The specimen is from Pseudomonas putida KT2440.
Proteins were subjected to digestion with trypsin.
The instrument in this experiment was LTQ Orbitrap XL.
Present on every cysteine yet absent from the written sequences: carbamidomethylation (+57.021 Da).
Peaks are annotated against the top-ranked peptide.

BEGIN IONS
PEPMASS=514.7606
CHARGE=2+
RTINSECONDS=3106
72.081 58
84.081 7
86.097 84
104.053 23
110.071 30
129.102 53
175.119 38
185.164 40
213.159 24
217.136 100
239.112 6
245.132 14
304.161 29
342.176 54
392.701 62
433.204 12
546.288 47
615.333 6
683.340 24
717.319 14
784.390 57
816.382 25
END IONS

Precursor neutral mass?
Using (m/z − 1.00728) × 2, the mass is 1027.507 Da.

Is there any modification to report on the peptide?
No, none to report.

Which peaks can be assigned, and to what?
86.097: L/I immonium; 104.053: M immonium; 110.071: H immonium; 175.119: y1; 217.136: a2; 239.112: int. TH; 245.132: b2; 304.161: y2; 342.176: y5²⁺; 392.701: y6²⁺; 433.204: y3; 546.288: y4; 683.340: y5; 784.390: y6

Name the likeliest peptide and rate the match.
MLTHIEER 99%

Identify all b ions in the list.
b2.

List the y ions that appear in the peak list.
y1, y2, y3, y4, y5 and y6.

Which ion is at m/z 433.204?
It is y3 at m/z 433.204: the last 3 residues (EER), charge 1+.